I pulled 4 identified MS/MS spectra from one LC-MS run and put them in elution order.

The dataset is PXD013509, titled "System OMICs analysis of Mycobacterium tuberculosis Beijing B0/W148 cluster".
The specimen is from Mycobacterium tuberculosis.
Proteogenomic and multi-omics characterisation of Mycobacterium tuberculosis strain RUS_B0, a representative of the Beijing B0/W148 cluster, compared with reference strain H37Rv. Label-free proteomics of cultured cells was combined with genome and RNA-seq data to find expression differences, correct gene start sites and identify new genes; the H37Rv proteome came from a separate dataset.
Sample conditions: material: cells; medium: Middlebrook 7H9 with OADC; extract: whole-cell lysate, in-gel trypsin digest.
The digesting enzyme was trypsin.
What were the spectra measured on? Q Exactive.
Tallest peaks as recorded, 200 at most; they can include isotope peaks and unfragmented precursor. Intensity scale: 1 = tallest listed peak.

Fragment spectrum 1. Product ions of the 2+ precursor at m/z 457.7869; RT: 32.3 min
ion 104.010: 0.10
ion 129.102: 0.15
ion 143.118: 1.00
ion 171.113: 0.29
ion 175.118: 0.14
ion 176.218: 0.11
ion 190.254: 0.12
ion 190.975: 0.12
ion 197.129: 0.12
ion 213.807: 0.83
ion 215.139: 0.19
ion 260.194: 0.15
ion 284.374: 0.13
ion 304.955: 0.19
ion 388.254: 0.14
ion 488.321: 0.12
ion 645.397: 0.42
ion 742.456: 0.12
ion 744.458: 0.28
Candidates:
1) GIVSAVGAIK - 90%
Mods: none; Protein: Putative threonylcarbamoyl-AMP synthase (Rv1301, P9WGC9)
Peak labels: y1-H2O 129.102, a2 143.118, b2 171.113, y2 260.194, y4 388.254, y7 645.397, y8 744.458

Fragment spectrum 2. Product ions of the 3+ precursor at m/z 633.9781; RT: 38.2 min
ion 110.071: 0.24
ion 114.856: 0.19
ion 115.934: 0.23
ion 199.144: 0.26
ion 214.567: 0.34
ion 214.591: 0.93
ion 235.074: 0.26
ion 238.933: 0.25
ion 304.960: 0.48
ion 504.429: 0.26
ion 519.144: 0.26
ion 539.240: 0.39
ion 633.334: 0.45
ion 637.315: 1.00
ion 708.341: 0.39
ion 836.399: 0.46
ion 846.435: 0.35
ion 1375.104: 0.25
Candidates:
1) AMHAQPVSELQAPAMYR - 90%
Mods: none; Protein: Protease HtpX homolog (htpX, P9WHS5)
Peak labels: Imm-H 110.071, b5 539.240, y5 637.315, y6 708.341, y7 836.399

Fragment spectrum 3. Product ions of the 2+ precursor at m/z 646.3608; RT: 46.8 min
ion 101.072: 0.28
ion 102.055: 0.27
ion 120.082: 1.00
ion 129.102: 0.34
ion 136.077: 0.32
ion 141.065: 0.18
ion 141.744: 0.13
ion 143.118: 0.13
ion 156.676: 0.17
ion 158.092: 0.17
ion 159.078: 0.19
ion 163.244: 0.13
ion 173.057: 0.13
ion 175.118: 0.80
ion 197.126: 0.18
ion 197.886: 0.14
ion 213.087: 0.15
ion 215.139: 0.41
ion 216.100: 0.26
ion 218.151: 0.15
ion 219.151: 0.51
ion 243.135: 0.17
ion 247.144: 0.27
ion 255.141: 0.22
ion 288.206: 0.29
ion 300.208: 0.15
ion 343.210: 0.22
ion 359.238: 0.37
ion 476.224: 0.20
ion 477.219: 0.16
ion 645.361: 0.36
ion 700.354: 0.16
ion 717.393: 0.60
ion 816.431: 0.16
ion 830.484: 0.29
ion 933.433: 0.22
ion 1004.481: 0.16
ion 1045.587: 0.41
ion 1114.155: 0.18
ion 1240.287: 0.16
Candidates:
1) FVSQLGFAVAPR - 90%
Mods: none
Peak labels: Imm-Q 101.072, Imm-F 120.082, y1-NH3 158.092, y1 175.118, a2 219.151, b2 247.144, y2-NH3 255.141, y3 343.210, y7 717.393, y8 830.484, y10 1045.587

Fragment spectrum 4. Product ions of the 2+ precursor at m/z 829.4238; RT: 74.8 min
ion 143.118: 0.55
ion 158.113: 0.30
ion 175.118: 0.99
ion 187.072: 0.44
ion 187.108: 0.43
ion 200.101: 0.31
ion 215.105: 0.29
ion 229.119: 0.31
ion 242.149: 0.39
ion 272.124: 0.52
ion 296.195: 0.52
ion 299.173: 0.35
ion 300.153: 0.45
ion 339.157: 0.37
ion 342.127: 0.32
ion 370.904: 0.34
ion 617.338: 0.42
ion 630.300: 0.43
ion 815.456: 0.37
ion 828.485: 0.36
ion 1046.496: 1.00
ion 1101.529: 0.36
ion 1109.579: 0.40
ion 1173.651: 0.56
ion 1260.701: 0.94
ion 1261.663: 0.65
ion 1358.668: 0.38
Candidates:
1) GELAQISAAAEDEVVR - 90%
Mods: none; Protein: Uncharacterized protein Rv2229c (Rv2229c, P9WLH3)
Peak labels: y1 175.118, b2 187.072, int AAE 272.124, b3 300.153, y5 617.338, y10 1046.496, y13 1358.668